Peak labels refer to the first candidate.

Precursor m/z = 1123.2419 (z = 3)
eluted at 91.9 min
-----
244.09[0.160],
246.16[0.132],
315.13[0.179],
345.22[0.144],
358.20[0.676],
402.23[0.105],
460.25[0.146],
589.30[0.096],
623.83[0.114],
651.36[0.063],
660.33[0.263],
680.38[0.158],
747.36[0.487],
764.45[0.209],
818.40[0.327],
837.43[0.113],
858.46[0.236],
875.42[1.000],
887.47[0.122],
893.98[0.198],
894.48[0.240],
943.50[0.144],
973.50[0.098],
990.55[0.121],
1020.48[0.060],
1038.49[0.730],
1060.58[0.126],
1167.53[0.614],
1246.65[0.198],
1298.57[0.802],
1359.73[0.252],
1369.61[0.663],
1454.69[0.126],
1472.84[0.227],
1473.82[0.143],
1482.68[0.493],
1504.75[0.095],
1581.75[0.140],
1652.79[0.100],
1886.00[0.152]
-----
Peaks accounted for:
NE internal	244.09
y2	246.16
NEA internal	315.13
y3	345.22
b8-H2O++	402.23
y4	460.25
y5	589.30
b13++	623.83
b6	651.36
y6	660.33
b14++	680.38
y7	747.36
b7	764.45
y8	818.40
b17++	858.46
y9	875.42
b18++	893.98
b18++ isotope	894.48
b19++	943.50
y10-H2O	1020.48
y10	1038.49
b11	1060.58
y11	1167.53
b13	1246.65
y12	1298.57
b14	1359.73
y13	1369.61
b15	1472.84
y14	1482.68
y15	1581.75
y16	1652.79
b19	1886.00
Proposed peptide: ILGVHMIGPAAGELINEAVLAMEYGASAEDVAR (near certain)
Modified residues: none | Formula: C147H239N39O47S2 | Monoisotopic mass: 3366.6952 Da | Precursor error: +2.6 ppm | Cleavages seen: 21 of 32 | Measured neutral mass: 3366.704 Da | Order taken from the database: I1-M6, G8-A11, G12-E13, N16-E17, A32-R33

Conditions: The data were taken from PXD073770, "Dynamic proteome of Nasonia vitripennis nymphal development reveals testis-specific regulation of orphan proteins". Taxon: Nasonia vitripennis. For digestion, trypsin was used. For these measurements the instrument was Q Exactive HF.